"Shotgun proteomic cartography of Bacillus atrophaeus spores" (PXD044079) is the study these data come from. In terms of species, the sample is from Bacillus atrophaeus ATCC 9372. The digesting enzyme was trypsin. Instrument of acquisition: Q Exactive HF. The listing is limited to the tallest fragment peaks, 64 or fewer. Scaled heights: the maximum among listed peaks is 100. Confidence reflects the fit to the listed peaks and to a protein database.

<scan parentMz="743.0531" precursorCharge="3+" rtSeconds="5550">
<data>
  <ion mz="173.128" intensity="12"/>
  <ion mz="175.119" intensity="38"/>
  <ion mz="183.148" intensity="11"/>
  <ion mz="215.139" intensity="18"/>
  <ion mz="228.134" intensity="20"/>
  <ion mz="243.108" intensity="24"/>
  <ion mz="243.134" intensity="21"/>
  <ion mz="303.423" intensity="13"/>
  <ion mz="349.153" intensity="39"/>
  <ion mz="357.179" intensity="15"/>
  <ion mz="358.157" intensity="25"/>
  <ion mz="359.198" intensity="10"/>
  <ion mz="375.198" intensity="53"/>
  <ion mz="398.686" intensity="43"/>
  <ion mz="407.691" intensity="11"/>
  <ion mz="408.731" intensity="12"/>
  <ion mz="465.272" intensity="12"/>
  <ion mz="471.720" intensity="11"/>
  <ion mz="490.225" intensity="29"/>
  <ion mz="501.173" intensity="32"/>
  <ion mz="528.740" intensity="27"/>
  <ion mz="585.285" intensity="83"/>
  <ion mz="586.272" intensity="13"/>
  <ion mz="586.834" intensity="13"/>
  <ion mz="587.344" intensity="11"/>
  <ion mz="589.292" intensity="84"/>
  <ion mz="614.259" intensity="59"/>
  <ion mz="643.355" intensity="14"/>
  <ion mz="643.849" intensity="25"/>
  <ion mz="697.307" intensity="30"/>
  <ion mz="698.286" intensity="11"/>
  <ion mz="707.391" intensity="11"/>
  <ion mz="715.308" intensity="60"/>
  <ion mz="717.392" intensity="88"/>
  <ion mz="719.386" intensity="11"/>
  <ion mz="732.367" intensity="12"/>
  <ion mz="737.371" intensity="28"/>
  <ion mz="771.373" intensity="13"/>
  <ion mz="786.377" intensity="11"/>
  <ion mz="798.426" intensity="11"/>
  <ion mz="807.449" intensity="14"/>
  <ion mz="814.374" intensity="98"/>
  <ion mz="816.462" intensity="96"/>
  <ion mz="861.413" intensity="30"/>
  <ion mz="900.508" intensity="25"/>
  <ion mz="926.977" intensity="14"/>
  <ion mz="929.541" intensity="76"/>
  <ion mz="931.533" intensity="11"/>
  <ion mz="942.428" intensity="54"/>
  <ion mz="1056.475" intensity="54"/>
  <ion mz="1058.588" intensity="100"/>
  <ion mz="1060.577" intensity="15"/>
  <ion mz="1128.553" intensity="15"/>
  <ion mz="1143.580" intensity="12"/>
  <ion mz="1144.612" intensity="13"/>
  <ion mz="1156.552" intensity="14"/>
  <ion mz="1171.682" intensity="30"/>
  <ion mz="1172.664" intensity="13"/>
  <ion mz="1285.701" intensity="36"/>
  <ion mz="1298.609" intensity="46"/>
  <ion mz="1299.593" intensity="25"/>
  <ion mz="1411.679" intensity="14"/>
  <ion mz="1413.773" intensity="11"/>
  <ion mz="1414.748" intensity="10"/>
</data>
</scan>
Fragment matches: y1 at 175.119 | y3 at 375.198 | y4 at 490.225 | y5 at 589.292 | y6 at 717.392 | y6²⁺ at 359.198 | y7 at 816.462 | y7²⁺ at 408.731 | y8 at 929.541 | y8²⁺ at 465.272 | y9 at 1058.588 | y10 at 1171.682 | y11 at 1285.701 | y11²⁺ at 643.355 | y12 at 1413.773 | y12²⁺ at 707.391 | y14²⁺ at 807.449 | b5 at 501.173 | b6 at 614.259 | b7 at 715.308 | b8 at 814.374 | b9 at 942.428 | b10 at 1056.475 | b12 at 1298.609 | b13 at 1411.679 | b17²⁺ at 926.977 | y14-H2O²⁺ at 798.426 | b7-H2O at 697.307 | b7-NH3 at 698.286 | a8 at 786.377 | prec-NH3³⁺ at 737.371 | int. IT at 215.139 | int. VQ at 228.134 | int. QN at 243.108 | int. LE at 243.134 | int. NLE at 357.179
Putative peptide: M[+15.9949]GGE[-18.0106]QITVQNLEIVKVDAER - 85%
Modifications: oxidation on M1 and dehydration on E4; Formula: C94H159N27O33S; Calculated monoisotopic mass: 2226.1314 Da; Error: +2.7 ppm; Bonds covered: 14 of 19; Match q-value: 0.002; Protein: Large ribosomal subunit protein uL3 (rplC, A0ABN3ZFE3); Organism: Bacillus atrophaeus; Neutral mass: 2226.137 Da; Order not fixed by the main ion series: M1-Q5, A18-E19